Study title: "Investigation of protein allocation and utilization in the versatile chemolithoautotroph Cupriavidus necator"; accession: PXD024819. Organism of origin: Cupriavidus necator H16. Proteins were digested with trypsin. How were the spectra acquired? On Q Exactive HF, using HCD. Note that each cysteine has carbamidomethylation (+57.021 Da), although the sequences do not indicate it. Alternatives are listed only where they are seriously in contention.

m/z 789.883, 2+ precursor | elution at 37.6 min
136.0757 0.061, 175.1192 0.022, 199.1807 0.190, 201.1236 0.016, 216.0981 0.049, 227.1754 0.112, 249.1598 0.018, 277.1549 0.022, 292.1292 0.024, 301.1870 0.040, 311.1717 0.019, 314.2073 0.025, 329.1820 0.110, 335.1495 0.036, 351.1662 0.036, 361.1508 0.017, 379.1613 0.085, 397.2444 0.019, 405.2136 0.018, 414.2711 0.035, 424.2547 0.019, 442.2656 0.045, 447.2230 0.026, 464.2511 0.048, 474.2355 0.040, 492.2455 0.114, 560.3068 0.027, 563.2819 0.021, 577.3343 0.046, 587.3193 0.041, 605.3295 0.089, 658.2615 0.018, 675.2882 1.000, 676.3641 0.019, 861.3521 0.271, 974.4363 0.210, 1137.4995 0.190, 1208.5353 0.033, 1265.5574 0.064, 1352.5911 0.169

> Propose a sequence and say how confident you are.
ILSGAYIADPGGECR (prob. 99%)

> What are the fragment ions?
675.2882: y6+
861.3521: y8+
974.4363: y9+
1137.4995: y10+
199.1807: a2+
1352.5911: y13+
227.1754: b2+
329.1820: int. LSGA
605.3295: b6+
379.1613: int. SGAY
1265.5574: y12+
136.0757: Imm-Y
216.0981: int. SGA
577.3343: a6+
442.2656: b5+
587.3193: b6-H2O+
335.1495: y2+
414.2711: a5+
1208.5353: y11+
314.2073: b3+
292.1292: int. GAY
175.1192: y1+
277.1549: int. YI
424.2547: b5-H2O+
249.1598: int. YI-CO
658.2615: y6-NH3+
405.2136: int. GAYI
201.1236: int. LS

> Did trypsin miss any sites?
No missed sites.